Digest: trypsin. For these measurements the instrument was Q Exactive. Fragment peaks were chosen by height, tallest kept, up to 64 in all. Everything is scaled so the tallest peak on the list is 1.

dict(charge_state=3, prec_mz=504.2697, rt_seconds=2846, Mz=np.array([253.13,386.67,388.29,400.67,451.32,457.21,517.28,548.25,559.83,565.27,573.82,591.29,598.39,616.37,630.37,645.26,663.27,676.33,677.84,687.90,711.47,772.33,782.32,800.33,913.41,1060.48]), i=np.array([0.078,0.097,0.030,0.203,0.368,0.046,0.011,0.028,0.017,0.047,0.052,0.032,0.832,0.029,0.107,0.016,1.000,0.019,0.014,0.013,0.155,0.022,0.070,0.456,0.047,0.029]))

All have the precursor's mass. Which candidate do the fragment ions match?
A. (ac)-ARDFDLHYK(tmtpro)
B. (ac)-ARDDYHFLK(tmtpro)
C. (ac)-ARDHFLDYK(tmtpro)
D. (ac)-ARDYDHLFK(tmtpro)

Choice D ((ac)-ARDYDHLFK(tmtpro)). Per candidate, the matched b and y ions number 2 for A, 6 for B, 2 for C and 10 for D.

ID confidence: confident
Annotated peaks: 663.27 -> b5; 598.39 -> y2; 800.33 -> b6; 451.32 -> y1; 400.67 -> b6++; 711.47 -> y3; 253.13 -> b2-NH3; 782.32 -> b6-H2O; 913.41 -> b7; 457.21 -> b7++; 1060.48 -> b8; 548.25 -> b4; 772.33 -> a6; 645.26 -> b5-H2O